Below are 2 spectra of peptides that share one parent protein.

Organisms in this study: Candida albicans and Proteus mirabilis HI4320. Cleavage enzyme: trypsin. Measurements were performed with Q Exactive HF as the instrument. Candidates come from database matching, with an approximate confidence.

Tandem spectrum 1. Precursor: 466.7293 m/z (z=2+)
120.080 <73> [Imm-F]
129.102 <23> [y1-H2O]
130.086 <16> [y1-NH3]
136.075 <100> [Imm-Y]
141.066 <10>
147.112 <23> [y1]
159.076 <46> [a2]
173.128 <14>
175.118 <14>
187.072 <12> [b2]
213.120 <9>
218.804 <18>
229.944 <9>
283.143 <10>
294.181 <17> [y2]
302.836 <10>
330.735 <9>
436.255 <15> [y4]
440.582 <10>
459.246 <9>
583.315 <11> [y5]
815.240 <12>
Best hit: DAYFAAFK (prob. 99%)

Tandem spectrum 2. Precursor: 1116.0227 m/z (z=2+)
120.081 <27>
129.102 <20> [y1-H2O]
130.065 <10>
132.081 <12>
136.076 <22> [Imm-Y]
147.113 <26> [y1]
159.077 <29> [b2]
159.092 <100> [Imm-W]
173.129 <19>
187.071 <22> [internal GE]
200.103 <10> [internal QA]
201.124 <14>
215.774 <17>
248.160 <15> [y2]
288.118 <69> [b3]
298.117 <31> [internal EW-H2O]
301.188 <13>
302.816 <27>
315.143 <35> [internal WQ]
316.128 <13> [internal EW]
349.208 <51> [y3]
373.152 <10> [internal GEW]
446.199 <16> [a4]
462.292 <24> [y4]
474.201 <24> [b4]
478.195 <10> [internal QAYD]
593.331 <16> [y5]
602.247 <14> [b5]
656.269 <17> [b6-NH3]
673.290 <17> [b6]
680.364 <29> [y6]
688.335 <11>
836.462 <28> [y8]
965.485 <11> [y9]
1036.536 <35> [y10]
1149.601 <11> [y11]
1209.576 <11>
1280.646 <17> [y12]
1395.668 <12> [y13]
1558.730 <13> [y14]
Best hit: TGEWQAYDMIAEGVSMITTK (prob. 99%)

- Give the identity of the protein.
  Toluene tolerance protein (PMI3658, B4EXK8, Proteus mirabilis).

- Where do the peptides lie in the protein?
  DAYFAAFK (89-96), TGEWQAYDMIAEGVSMITTK (156-175).

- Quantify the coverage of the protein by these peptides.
  They account for 28 of the protein's 209 residues (13%).